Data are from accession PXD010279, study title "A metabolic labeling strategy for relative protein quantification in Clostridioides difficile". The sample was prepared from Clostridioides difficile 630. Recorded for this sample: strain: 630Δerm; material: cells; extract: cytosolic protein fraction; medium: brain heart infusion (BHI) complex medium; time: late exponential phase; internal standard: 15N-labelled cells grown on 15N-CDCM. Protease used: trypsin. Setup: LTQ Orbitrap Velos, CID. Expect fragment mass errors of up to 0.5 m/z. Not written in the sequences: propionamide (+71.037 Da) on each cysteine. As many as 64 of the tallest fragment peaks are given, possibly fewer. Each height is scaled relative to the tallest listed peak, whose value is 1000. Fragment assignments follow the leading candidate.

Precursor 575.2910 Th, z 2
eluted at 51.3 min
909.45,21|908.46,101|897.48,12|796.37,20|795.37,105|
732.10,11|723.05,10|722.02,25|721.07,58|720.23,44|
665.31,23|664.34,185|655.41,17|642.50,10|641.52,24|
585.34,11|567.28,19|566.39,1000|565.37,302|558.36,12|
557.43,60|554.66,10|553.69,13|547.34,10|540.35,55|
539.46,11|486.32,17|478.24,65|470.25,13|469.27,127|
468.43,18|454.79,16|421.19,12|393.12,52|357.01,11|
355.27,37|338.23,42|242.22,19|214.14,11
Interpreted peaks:
* 421.19 = y3
* 478.24 = y4
* 565.37 = y5
* 664.34 = y6
* 795.37 = y7
* 908.46 = y8
* 355.27 = b3
* 585.34 = b5
* 338.23 = b3-NH3
* 469.27 = b4-NH3
* 557.43 = a5
* 566.39 = precursor-H2O 2+
* 470.25 = b4-NH3 iso1
* 665.31 = y6 iso1
* 796.37 = y7 iso1
* 909.45 = y8 iso1
Peptide: QLLMVSGMDR - 99%
Elemental formula: C47H84N14O15S2 | Theoretical neutral mass: 1148.5682 Da | Error: -0.7 ppm | Intensity explained: 81% | Backbone bonds with an ion: 6 of 9 | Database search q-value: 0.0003 | Protein match: Aspartate--tRNA ligase (aspS, Q183H4) | Species: Clostridioides difficile | Residues whose order the peaks leave open: Q1-L2, M8-R10